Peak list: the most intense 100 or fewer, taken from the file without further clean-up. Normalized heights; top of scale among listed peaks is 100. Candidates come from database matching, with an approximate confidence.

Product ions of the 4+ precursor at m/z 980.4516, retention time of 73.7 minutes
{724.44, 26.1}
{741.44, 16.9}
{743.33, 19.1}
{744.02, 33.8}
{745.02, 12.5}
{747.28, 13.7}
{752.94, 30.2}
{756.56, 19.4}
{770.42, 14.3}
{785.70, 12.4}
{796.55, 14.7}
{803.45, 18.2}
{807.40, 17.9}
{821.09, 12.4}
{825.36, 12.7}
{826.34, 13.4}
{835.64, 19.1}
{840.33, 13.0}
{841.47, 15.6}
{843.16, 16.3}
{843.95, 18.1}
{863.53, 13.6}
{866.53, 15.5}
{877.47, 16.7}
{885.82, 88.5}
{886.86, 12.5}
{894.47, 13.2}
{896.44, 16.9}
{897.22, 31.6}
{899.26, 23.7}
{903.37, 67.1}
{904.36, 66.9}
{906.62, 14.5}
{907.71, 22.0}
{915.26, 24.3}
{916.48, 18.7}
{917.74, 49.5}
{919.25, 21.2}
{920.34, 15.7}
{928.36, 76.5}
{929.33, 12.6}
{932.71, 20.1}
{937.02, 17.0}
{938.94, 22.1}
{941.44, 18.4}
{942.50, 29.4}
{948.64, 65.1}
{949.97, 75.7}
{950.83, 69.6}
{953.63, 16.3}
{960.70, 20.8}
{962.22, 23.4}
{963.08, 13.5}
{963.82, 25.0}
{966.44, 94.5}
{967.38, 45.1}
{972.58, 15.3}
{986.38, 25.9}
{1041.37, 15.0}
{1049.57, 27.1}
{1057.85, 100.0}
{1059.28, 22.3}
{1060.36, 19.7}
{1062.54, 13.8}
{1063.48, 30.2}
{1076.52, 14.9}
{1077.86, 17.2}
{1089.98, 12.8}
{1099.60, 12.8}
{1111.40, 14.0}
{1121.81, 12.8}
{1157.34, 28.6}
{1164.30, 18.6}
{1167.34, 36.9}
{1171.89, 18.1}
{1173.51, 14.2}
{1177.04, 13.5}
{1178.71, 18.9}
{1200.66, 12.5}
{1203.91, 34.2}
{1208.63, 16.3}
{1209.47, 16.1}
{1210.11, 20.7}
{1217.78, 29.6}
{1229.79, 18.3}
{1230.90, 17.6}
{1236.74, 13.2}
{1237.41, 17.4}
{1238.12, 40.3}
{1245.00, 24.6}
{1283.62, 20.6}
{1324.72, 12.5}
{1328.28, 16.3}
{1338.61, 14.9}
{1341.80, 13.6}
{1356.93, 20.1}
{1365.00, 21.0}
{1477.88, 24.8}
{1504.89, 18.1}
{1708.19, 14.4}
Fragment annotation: 741.44 -> y8, 885.82 -> b27³⁺ or b18²⁺, 903.37 -> y18²⁺, 949.97 -> b19²⁺, 966.44 -> y10, 967.38 -> y10 iso1, 986.38 -> b10, 1057.85 -> b22²⁺, 1099.60 -> b11, 1208.63 -> y12 or y25-H2O²⁺, 1217.78 -> y25²⁺
Interpretation: KLAGDMGELALEGAEGQVEGSAPDKEAGNQPQSSDGTTSS
P(correct): 0.90
Elemental formula: C158H256N46O68S; Error: +1.6 ppm; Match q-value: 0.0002; Source protein: cAMP-dependent protein kinase inhibitor gamma (PKIG, Q9Y2B9); Protein's organism: Homo sapiens; Measured neutral mass: 3917.777 Da; Order not shown by the fragments: K1-A10, E12-E15, G16-E19, G20-A22, P23-Q30, P31-Q32, S33-S40

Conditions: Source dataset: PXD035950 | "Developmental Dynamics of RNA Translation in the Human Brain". Sample species: Homo sapiens. Conditions of this sample: material: neurons. The proteins had been digested by trypsin. Recorded with CID fragmentation (instrument: LTQ Orbitrap Velos). MS2 resolution: low (0.5 m/z tolerance).